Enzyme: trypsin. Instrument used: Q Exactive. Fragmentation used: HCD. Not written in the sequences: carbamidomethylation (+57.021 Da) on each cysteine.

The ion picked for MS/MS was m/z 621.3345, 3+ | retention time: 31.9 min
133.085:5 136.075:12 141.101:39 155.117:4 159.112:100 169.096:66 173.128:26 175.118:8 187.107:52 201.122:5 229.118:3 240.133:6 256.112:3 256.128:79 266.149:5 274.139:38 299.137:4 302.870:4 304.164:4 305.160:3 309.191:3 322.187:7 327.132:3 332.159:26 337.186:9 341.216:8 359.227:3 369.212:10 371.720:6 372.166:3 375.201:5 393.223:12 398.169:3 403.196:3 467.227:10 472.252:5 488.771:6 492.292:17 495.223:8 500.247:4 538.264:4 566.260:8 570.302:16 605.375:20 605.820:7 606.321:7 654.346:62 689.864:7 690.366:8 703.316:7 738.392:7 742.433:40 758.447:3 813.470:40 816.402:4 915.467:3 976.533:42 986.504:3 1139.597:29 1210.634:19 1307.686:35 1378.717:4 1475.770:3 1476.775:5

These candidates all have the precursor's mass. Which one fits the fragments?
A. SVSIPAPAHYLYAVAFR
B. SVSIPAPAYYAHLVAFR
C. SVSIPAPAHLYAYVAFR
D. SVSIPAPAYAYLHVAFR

Choice B, SVSIPAPAYYAHLVAFR.

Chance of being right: 0.99
Interpreted peaks:
136.075  imm Y
159.112  a2
169.096  b2-H2O
173.128  int(SI-CO)
175.118  y1
187.107  b2
201.122  int(SI)
240.133  int(APA)
256.128  b3-H2O
266.149  int(PAP)
274.139  b3
299.137  int(YY-CO)
305.160  y2-NH3
322.187  y2
327.132  int(YY)
332.159  int(PAY)
337.186  int(PAPA)
369.212  b4-H2O
371.720  y6²⁺
372.166  int(YAH)
393.223  y3
398.169  int(AYY)
403.196  int(APAY)
488.771  y8²⁺
492.292  y4
495.223  int(PAYY)
500.247  int(PAPAY)
566.260  int(PAYYA)
570.302  y9²⁺
605.375  y5
605.820  y10²⁺
606.321  y10²⁺ isotope
654.346  y11²⁺
689.864  y12²⁺
690.366  y12²⁺ isotope
703.316  int(PAYYAH)
738.392  y13²⁺
742.433  y6
813.470  y7
976.533  y8
1139.597  y9
1210.634  y10
1307.686  y11
1378.717  y12
1475.770  y13
1476.775  y13 isotope